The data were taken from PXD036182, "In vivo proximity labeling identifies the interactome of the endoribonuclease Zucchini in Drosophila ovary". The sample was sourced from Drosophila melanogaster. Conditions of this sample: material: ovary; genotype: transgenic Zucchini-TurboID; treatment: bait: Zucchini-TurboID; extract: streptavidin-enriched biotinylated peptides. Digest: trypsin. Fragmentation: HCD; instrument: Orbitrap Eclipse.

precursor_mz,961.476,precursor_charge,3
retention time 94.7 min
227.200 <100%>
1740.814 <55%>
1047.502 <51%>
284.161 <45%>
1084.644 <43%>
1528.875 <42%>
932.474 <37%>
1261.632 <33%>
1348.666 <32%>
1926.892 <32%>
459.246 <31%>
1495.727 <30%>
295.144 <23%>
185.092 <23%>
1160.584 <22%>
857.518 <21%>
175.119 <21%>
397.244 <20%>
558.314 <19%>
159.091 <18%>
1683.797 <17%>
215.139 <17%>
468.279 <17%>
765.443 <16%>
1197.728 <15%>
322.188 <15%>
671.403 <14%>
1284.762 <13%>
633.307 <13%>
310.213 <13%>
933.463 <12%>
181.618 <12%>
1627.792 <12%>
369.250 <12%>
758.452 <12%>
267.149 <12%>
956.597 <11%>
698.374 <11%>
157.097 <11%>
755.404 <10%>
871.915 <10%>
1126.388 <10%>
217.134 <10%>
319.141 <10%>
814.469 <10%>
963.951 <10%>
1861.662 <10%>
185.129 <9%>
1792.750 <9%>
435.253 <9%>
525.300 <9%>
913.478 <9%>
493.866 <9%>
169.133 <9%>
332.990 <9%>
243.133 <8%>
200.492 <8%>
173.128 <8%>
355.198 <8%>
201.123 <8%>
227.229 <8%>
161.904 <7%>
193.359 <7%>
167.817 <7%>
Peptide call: SPVIAGNFAVWGGMFSTIDC[+57.0215]TLVHFR (99%)
Modified residues: carbamidomethylation on C20
Order not fixed by the main ion series: S1-P2, N7-V10, G13-M14, C20-T21
Fragment assignments: 157.097 = a2, 159.091 = Imm-W, 175.119 = y1, 185.092 = b2, 185.129 = internal IA, 215.139 = internal TI, 284.161 = b3, 310.213 = internal PVI, 319.141 = internal GNF, 322.188 = y2, 369.250 = a4, 397.244 = b4, 459.246 = y3, 468.279 = b5, 525.300 = b6, 558.314 = y4, 671.403 = y5, 932.474 = y7, 963.951 = y16++, 1047.502 = y8, 1160.584 = y9, 1261.632 = y10, 1348.666 = y11, 1495.727 = y12, 1683.797 = y14, 1740.814 = y15, 1926.892 = y16